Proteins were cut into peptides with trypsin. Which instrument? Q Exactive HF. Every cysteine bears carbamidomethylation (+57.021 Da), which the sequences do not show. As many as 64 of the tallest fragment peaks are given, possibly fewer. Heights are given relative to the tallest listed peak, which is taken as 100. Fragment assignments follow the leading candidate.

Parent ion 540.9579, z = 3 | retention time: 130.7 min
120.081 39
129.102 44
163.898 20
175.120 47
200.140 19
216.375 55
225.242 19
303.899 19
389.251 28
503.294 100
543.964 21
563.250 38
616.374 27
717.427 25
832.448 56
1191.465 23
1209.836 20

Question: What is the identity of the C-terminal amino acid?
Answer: Arginine, written R.

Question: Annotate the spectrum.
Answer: 175.120 -> y1; 389.251 -> y3; 503.294 -> y4; 616.374 -> y5; 717.427 -> y6; 832.448 -> y7; 563.250 -> b5; 120.081 -> imm. F

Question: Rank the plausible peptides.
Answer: FKGDDILDTINLTR [0.98]